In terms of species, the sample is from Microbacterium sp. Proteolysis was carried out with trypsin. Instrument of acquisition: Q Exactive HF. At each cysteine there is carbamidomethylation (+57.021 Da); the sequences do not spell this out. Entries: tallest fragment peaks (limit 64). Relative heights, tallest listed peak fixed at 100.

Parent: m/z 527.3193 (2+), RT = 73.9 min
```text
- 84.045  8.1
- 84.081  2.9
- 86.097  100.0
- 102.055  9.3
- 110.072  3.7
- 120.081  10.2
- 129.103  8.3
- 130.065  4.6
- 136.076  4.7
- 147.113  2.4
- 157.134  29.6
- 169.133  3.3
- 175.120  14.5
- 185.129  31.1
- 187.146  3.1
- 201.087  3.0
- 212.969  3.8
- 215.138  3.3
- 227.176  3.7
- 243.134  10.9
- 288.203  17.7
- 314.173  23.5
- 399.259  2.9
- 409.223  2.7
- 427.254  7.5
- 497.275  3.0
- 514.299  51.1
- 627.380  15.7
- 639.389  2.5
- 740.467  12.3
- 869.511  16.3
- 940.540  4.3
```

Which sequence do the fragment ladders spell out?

A precursor at m/z 527.3193 with charge 2+ means a neutral mass of 1052.624 Da.

The y ions, taken from the C-terminus, build up from water plus a proton (19.018):
y1 175.120: +156.102 = R
y2 288.203: +113.083 = L/I
y4 514.299: +226.096 = maybe E + P; order not shown
y5 627.380: +113.081 = L/I
y6 740.467: +113.087 = L/I
y7 869.511: +129.044 = E
y8 940.540: +71.029 = A
Last y -> MH+ (whole peptide): 113.09 = L/I

Reading from the N-terminal end, the b series starts at a proton (1.007):
b2 185.129: +184.122 = maybe A + L/I; order not shown
b3 314.173: +129.044 = E
b4 427.254: +113.081 = L/I

Combined: LAELL<226.096>LR. These steps give only the mass of each gap. Read L as L or I.

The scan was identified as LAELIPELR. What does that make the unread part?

PE accounts for the 226.096 gap (calc. 226.095).
Whole peptide: calculated 1052.623 Da, measured 1052.624.

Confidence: very strong
Peak labels: y1 (175.120), y2 (288.203), y4 (514.299), y5 (627.380), y6 (740.467), y7 (869.511), y8 (940.540), b2 (185.129), b3 (314.173), b4 (427.254), y4-NH3 (497.275), a2 (157.134), a4 (399.259), internal-AE (201.087), internal-EL-CO (215.138), internal-LI (227.176), internal-EL (243.134), immonium E-H2O (84.045), immonium L/I (86.097), immonium E (102.055)